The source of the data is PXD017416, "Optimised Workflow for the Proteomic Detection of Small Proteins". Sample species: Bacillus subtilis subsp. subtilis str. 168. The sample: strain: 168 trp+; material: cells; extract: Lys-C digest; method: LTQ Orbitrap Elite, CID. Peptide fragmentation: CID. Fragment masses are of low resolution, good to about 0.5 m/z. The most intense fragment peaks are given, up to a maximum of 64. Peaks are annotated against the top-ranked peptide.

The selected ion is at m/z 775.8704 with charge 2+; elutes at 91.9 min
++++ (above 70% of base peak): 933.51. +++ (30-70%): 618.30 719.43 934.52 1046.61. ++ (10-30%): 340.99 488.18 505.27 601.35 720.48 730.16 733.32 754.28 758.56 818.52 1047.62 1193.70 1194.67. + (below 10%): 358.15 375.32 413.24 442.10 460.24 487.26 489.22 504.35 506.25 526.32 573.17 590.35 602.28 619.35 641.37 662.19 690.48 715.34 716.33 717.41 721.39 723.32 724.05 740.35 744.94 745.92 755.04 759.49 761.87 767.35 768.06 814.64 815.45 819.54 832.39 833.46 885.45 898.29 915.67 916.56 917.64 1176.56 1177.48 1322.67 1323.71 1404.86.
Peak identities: 375.32 = y3+ +DLK; 504.35 = y4+ +E; 719.43 = y6+ +TN; 818.52 = y7+ +V; 933.51 = y8+ +D; 1046.61 = y9+ +I; 1193.70 = y10+ +F; 1322.67 = y11+ +E; 690.48 = y12++ +G; 358.15 = b3+ +[+57.0215]-NGE; 505.27 = b4+ +F; 733.32 = b6+ +ID; 832.39 = b7+ +V; 1176.56 = b10+ +TNE; 488.18 = b4-NH3+; 715.34 = b6-H2O+; 716.33 = b6-NH3+; 815.45 = b7-NH3+; 590.35 = a5+; 601.35 = b5-NH3+ or y5-NH3+; 618.30 = y5+ or b5+; 489.22 = b4-NH3+ iso1; 506.25 = b4+ iso1; 717.41 = b6-NH3+ iso1; 720.48 = y6+ iso1; 819.54 = y7+ iso1; 833.46 = b7+ iso1; 934.52 = y8+ iso1; 1177.48 = b10+ iso1; 1194.67 = y10+ iso1; 1323.71 = y11+ iso1
Interpretation: [+57.0215]-NGEFIDVTNEDLK
Estimated probability: 75%
Other contenders: something unlisted (prob. 25%)